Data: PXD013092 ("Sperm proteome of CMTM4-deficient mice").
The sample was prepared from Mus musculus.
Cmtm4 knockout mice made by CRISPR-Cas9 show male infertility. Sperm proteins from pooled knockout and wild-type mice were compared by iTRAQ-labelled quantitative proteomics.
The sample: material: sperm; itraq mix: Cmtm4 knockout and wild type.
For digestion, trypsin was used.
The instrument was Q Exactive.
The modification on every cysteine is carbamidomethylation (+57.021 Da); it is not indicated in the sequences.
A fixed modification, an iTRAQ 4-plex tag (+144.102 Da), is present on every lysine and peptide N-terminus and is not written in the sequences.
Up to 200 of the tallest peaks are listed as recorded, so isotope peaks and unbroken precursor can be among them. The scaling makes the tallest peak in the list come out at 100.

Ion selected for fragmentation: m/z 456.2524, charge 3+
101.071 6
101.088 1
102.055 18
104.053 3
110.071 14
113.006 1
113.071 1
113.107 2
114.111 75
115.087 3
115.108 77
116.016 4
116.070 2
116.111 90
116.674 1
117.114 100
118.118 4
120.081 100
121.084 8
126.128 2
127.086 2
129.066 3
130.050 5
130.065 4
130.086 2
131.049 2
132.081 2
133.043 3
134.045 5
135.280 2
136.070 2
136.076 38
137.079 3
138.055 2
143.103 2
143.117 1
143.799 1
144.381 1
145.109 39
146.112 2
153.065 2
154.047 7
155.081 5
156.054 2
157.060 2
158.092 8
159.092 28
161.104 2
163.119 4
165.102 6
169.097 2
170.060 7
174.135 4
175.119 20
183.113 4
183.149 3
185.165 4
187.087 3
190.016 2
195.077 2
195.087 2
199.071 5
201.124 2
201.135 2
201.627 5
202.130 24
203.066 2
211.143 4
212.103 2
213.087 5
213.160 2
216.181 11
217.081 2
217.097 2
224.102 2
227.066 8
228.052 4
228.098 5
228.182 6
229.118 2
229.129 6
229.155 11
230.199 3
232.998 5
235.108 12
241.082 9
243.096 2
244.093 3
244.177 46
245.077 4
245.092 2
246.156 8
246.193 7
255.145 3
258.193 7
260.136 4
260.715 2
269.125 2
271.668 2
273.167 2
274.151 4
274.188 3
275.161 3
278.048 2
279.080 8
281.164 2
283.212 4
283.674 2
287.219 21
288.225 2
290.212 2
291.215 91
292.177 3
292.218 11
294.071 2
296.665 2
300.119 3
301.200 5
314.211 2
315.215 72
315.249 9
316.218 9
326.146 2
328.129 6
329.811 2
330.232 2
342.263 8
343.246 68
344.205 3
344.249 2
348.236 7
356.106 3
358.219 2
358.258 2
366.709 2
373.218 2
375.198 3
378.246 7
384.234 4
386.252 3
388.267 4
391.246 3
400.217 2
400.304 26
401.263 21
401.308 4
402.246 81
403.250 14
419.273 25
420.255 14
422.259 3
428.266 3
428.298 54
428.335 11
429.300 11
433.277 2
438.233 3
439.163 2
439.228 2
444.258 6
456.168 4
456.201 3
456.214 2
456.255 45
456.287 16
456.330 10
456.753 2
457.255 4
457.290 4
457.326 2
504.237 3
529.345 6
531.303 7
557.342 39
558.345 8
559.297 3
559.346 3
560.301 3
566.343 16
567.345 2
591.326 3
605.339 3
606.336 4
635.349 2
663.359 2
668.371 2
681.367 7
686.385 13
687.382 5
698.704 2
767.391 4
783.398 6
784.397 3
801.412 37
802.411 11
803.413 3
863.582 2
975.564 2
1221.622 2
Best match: GLLEEDFQK
Confidence: 0.99
Runners-up: none
Modifications: only the fixed ones
Calculated mass: 1365.7384 Da
Precursor mass error: -2.2 ppm
Bond coverage: 8 of 8
From protein: Serine hydroxymethyltransferase, cytosolic (Shmt1, P50431)
Position in protein: 406-414
Taxon: Mus musculus
Residues whose order the peaks leave open: none
Assigned peaks: 101.07 (imm. Q), 102.06 (imm. E), 114.11 (tag reporter), 115.11 (tag reporter), 116.11 (tag reporter), 117.11 (tag reporter), 118.12 (tag reporter isotope), 120.08 (imm. F), 121.08 (imm. F isotope), 145.11 (whole tag), 146.11 (whole tag isotope), 174.14 (a1+), 201.63 (y2-NH3++), 202.13 (b1+), 217.08 (internal ED-CO), 227.07 (internal ED-H2O), 245.08 (internal ED), 274.19 (y1-NH3+), 275.16 (y3-NH3++), 283.67 (y3++), 287.22 (a2+), 288.23 (a2+ isotope), 291.22 (y1+), 292.22 (y1+ isotope), 315.22 (b2+), 316.22 (b2+ isotope), 400.30 (a3+), 401.26 (y2-H2O+), 401.31 (a3+ isotope), 402.25 (y2-NH3+), 403.25 (y2-NH3+ isotope), 419.27 (y2+), 428.30 (b3+), 429.30 (b3+ isotope), 456.26 (prec+++), 529.35 (a4+), 557.34 (b4+), 558.35 (b4+ isotope), 559.35 (b4+ 2nd isotope), 566.34 (y3+), 567.35 (y3+ isotope), 663.36 (y4-H2O+), 668.37 (b5-H2O+), 681.37 (y4+), 686.39 (b5+), 687.38 (b5+ isotope), 783.40 (b6-H2O+), 784.40 (b6-H2O+ isotope), 801.41 (b6+), 802.41 (b6+ isotope), 803.41 (b6+ 2nd isotope)